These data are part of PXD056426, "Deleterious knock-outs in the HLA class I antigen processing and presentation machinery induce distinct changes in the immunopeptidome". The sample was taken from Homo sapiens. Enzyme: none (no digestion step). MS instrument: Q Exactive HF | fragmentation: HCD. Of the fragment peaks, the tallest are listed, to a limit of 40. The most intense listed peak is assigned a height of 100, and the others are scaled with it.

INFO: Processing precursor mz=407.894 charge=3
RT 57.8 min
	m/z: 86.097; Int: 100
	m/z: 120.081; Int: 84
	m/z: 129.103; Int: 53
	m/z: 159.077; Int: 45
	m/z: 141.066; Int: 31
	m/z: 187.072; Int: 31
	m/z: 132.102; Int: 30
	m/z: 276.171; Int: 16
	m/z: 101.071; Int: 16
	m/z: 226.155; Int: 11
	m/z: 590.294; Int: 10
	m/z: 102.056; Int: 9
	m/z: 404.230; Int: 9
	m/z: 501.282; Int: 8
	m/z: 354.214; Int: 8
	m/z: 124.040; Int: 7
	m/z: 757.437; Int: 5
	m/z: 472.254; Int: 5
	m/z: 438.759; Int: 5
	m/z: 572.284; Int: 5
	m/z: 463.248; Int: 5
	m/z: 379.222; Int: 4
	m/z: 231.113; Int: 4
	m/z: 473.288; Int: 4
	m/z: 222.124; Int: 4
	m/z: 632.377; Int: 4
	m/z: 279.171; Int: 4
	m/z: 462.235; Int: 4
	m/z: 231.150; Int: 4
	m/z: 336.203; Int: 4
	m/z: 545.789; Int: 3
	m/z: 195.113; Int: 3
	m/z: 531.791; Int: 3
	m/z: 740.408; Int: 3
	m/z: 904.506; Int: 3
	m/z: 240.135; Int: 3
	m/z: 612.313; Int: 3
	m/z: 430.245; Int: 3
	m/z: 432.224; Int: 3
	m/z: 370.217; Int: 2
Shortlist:
1) GEFKQPKQFI - 99%
Modified residues: none; Elemental formula: C58H88N14O15; Calculated mass: 1220.6554 Da; Matched intensity: 73%; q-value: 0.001; Neutral mass: 1220.660 Da
Peak annotations:
imm L/I: 86.097
imm Q: 101.071
imm E: 102.056
imm F: 120.081
y(1): 132.102
a(2): 159.077
b(2): 187.072
internal PK: 226.155
internal FK: 276.171
y(2): 279.171
internal KQP: 354.214
internal FKQ: 404.230
b(4): 462.235
b(8)-H2O^2: 463.248
b(8)^2: 472.254
internal FKQP: 501.282
b(9)^2: 545.789
b(5)-H2O: 572.284
b(5): 590.294
y(5): 632.377